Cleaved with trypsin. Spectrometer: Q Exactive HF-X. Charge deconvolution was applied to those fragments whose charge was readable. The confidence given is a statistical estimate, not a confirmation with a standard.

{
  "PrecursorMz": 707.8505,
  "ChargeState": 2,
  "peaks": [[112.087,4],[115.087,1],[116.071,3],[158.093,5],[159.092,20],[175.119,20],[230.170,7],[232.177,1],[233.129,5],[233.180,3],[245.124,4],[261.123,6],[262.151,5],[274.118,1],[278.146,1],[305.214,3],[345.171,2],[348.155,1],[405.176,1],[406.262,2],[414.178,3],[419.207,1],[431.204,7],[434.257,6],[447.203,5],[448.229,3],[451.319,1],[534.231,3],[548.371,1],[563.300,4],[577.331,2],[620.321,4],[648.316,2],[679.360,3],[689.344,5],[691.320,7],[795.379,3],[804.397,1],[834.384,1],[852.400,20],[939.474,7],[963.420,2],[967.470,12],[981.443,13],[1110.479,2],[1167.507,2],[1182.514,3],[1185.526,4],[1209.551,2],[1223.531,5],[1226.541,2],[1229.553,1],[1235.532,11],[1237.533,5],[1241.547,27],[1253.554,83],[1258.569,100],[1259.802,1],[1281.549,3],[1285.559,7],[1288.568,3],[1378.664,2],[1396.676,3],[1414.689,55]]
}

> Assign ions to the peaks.
175.12 = y1 +R, 262.15 = y2 +S, 448.23 = y3 +W, 795.38 = y6 +SPY, 852.40 = y7 +G, 981.44 = y8 +E, 434.26 = b1 +[+304.2071]-E, 563.30 = b2 +E, 620.32 = b3 +G, 967.47 = b6 +SPY, 158.09 = y1-NH3, 245.12 = y2-NH3, 431.20 = y3-NH3, 691.32 = y5-NH3, 834.38 = y7-H2O, 689.34 = b4-H2O, 406.26 = a1, 939.47 = a6, 1414.69 = precursor, 348.16 = int. SPY, 405.18 = int. GSPY, 447.20 = int. PYW, 534.23 = int. SPYW, 112.09 = imm(R-NH3), 159.09 = imm(W), 305.21 = tag ion

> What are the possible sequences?
[+304.2071]-EEGSPYWSR
Certainty: 0.99

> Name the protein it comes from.
Titin (TTN, Q8WZ42), residues 16566 to 16574.

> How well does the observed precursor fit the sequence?
theoretical_mz=707.8497; error=+1.1 ppm.

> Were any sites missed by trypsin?
The peptide contains none.